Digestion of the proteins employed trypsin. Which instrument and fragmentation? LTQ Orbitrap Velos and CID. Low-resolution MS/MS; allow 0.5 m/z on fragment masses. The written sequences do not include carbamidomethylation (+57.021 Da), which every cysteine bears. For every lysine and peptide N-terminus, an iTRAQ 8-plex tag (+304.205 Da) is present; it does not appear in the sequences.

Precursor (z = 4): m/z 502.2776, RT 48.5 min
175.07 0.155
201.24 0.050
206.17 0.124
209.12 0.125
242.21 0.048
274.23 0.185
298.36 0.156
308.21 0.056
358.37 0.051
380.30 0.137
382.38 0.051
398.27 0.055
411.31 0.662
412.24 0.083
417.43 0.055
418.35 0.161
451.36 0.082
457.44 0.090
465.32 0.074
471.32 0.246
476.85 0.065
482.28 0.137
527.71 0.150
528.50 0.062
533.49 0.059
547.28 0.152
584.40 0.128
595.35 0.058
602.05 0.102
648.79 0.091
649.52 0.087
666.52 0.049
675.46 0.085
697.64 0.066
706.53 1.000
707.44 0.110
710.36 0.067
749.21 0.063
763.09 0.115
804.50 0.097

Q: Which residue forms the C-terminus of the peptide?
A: Arginine, i.e. R.

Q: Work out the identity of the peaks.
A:
- y1, 175.07
- y2, 274.23
- y3, 411.31
- y3²⁺, 206.17
- y4, 482.28
- y5, 595.35
- y5²⁺, 298.36
- y6, 710.36
- y8²⁺, 476.85
- y9²⁺, 533.49
- y10²⁺, 602.05
- y11²⁺, 666.52
- b1, 418.35
- b2, 547.28
- b3, 675.46
- b4, 804.50
- b5²⁺, 471.32
- b7²⁺, 584.40
- b8²⁺, 648.79
- b9²⁺, 706.53
- b10²⁺, 763.09
- y4-NH3, 465.32
- y3 13C, 412.24

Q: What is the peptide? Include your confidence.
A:
1. LEQEHLLEDIAHVR | 99%

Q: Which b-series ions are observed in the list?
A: b1, b2, b3, b4, b5, b7, b8, b9 and b10.

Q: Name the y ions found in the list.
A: y1, y2, y3, y4, y5, y6, y8, y9, y10 and y11.

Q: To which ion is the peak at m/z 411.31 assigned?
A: The ion y3 gives the peak at m/z 411.31; it corresponds to the last 3 residues (HVR), charge 1+.

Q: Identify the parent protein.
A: Neurofilament heavy polypeptide (Nefh, P16884, Rattus norvegicus), residues 165 to 178.